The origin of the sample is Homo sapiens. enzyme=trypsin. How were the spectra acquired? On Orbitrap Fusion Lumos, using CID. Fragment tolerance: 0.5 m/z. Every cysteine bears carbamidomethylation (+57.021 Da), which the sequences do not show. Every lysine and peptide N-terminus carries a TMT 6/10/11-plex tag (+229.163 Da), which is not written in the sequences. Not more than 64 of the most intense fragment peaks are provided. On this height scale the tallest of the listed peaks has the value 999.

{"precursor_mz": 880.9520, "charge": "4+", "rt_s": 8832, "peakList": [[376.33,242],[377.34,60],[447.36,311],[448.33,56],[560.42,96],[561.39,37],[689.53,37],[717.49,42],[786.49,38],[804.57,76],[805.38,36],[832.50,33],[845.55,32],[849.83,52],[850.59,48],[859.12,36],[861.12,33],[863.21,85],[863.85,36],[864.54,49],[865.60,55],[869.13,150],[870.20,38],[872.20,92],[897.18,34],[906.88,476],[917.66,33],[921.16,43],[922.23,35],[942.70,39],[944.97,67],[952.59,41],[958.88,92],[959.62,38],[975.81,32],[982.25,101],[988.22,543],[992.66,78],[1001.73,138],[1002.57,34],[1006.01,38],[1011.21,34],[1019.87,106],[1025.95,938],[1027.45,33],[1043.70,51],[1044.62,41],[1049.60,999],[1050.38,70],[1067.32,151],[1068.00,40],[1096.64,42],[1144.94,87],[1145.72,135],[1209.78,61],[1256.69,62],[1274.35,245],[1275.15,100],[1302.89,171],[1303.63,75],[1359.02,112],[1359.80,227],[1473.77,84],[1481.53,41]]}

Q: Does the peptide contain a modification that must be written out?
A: Nope.

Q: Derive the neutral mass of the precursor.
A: 3519.779 Da, found by subtracting 1.00728 from the m/z and multiplying the difference by 4.

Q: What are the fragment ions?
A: y2 447.36, b20^2 1274.35, y1 376.33, b21^2 1302.89, b17^2 1067.32, b16-18^2 1001.73, b22^2 1359.02, y3 560.42, b18^2 1144.94, y5 804.57, b9 1256.69, b19^2 1209.78, y1 13C 377.34, y2 13C 448.33, b8 1096.64, b24^2 1481.53, y5-18 786.49, y4 689.53, y3 13C 561.39, y5 13C 805.38, y6 917.66

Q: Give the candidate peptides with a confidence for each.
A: LFYSADAVCFDVDSTVIREEGIDELAK, probability 0.99

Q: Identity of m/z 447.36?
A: That's y2 at m/z 447.36, in other words the last 2 residues (AK), charge 1+.

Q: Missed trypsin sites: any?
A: 1 altogether: after R18.

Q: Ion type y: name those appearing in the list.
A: y1, y2, y3, y4, y5 and y6.